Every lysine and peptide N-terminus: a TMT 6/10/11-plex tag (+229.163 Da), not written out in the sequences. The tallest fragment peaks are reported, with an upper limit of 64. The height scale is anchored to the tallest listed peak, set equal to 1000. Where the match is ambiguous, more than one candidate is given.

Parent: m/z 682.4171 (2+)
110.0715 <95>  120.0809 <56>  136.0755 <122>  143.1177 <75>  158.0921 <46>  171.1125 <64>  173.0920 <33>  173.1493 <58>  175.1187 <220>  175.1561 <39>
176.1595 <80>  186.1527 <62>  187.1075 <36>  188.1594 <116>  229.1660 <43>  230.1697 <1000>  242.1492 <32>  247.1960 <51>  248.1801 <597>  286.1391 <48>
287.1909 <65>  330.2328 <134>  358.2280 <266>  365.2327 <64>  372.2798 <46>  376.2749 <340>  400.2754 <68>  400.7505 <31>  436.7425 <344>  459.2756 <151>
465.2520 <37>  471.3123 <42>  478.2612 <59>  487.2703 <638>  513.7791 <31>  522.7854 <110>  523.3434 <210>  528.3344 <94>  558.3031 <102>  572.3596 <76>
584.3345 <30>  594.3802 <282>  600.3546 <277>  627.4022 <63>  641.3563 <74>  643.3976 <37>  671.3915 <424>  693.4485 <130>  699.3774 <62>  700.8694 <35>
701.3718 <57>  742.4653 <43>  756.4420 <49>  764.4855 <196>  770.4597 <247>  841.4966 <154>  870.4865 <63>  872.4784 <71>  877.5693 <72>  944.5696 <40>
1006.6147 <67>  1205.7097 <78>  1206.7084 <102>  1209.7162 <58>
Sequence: QEIAVAFK
Chance of being right: 0.99
Not ruled out: none close
Modified residues: only the fixed ones
Formula: C58[13C]8H108N12[15N]2O16
Cleavages seen: 7 of 7
Residues the ladder does not order: none
Ions assigned: {"imm F": 120.0809, "int. AV-28": 143.1177, "int. AV": 171.1125, "intact tag": 230.1697, "int. AVA": 242.1492, "a1": 330.2328, "b1": 358.2280, "y1": 376.2749, "a2": 459.2756, "b2": 487.2703, "y2": 523.3434, "a3": 572.3596, "y3": 594.3802, "b3": 600.3546, "a4": 643.3976, "b4": 671.3915, "y4": 693.4485, "a5": 742.4653, "y5": 764.4855, "b5": 770.4597, "b6": 841.4966, "y6": 877.5693, "y7": 1006.6147}
Likely interfering peptide: GLAGVENVTELKK, charge 3, m/z 682.42; its peaks: b2 400.2754, b3 471.3123, b4 528.3344, b5 627.4022, b6 756.4420, b7 870.4865

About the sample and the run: Organism: Equus caballus. The study asks which muscle proteins and pathways underlie susceptibility to recurrent exertional rhabdomyolysis in Thoroughbred racehorses. Gluteus medius biopsies from race-trained mares taken after exercise were compared between healthy controls and RER-susceptible horses (between episodes) by TMT-labelled quantitative proteomics; dantrolene-treated susceptible horses were studied by RNA-seq. The single deposited run is a merged TMT11 multiplex containing all samples. Conditions of this sample: strain: Thoroughbred; material: gluteus medius muscle; mixed groups: 5 RER-susceptible and 5 control horses in one TMT11 multiplex. The protease here was trypsin. The mass spectrometer used for acquisition was Q Exactive HF.